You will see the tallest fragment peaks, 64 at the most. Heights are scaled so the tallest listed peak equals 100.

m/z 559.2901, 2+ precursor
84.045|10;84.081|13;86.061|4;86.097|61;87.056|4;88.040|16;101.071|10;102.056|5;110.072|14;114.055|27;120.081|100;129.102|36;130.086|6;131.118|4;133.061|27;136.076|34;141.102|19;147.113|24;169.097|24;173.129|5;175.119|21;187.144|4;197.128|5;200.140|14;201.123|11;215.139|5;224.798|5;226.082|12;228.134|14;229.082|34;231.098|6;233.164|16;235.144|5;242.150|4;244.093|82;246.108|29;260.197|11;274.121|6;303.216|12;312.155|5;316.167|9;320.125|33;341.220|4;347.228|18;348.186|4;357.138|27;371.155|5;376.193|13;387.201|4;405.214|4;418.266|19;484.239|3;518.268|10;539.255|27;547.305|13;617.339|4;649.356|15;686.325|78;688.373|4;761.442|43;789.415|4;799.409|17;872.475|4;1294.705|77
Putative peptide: (ac)-ADQITEASLK
Match confidence: 0.99
Modified residues: acetylation on the N-terminus
Calculated mass: 1116.5663 Da
Precursor mass error: -0.6 ppm
Matched intensity: 33%
Cleavages seen: 8 of 9
Source protein: BolA domain-containing protein (BJF96_g4985, A0A2J8DL94)
Taxon: Verticillium dahliae
Observed mass: 1116.566 Da
Order taken from the database: I4-T5
Peak assignments: 84.05 -> immonium E-H2O; 84.08 -> immonium K-NH3; 86.06 -> a1+; 86.10 -> immonium L/I; 88.04 -> immonium D; 101.07 -> immonium Q; 102.06 -> immonium E; 114.06 -> b1+; 129.10 -> y1-H2O+; 130.09 -> y1-NH3+; 147.11 -> y1+; 229.08 -> b2+; 260.20 -> y2+; 316.17 -> y6-NH3++; 347.23 -> y3+; 357.14 -> b3+; 418.27 -> y4+; 547.31 -> y5+; 761.44 -> y7+; 872.48 -> y8-NH3+

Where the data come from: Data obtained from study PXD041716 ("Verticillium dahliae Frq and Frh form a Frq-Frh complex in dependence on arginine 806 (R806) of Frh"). The sample material stems from Verticillium dahliae JR2. The sample: strain: JR2; material: mycelium; medium: simulated xylem medium; time: 2 days; extract: GFP pull-down eluate. Proteolysis: trypsin. Mass spectrometer: Q Exactive HF. Fragments with a clear isotope pattern were recalculated as singly charged ions.